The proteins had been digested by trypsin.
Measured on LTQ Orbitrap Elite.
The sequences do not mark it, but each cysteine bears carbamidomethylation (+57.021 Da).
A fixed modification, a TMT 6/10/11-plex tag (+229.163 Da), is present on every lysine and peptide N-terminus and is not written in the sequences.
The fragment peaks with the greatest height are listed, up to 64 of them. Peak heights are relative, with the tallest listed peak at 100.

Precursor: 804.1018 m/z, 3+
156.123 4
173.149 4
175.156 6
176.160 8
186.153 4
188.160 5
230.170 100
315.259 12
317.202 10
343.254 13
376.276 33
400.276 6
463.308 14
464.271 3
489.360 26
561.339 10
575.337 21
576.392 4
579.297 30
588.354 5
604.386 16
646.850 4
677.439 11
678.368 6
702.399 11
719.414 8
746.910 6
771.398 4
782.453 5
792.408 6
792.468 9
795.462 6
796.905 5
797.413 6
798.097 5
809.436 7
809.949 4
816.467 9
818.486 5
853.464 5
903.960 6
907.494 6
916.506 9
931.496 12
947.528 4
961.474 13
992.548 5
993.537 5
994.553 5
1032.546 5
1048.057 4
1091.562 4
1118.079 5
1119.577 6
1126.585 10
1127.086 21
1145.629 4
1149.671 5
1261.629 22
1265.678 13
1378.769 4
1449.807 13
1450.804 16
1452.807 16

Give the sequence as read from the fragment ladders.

With m/z 804.1018 and charge 3+, the precursor has a neutral mass of 2409.284 Da.

The y series is read from the C-terminus and starts from water plus a proton (19.018):
y1 376.276: +357.258 = K(+229.16)
y2 489.360: +113.084 = L/I
y3 604.386: +115.026 = D
y4 719.414: +115.028 = D
y5 818.486: +99.072 = V
y6 947.528: +129.042 = E
y? 1261.629: +314.101 = an unread stretch
From the last y ion up to MH+: 1148.66 = an unread stretch

b ions: N-terminus first, starting mass one proton (1.007):
b1 317.202: +316.195 = S with the terminal +229.16
b2 464.271: +147.069 = F
b3 579.297: +115.026 = D
b4 678.368: +99.071 = V
b5 792.408: +114.040 = N
b6 1149.671: +357.263 = K(+229.16)

Partial sequence: SFDVNK(314.101 Da)EVDDLK. L is written for L/I.

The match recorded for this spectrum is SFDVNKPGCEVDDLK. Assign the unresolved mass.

- PGC(cam): calculated 314.105, observed 314.101
Calculated mass 2409.282 Da; observed 2409.284 Da.

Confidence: 99%
Assigned peaks: whole tag = 230.17, b(1) = 317.20, y(1) = 376.28, b(2) = 464.27, y(2) = 489.36, b(6)^2+ = 575.34, b(3) = 579.30, y(3) = 604.39, b(4) = 678.37, y(4) = 719.41, b(5) = 792.41, b(10)^2+ = 796.91, b(10)^2+ M+1 = 797.41, precursor-H2O^3+ = 798.10, y(10)^2+ = 809.95, y(5) = 818.49, b(12)^2+ = 903.96, y(12)-H2O^2+ = 907.49, y(12)^2+ = 916.51, y(6) = 947.53, b(13)^2+ = 961.47, b(6) = 1149.67, y(9) = 1261.63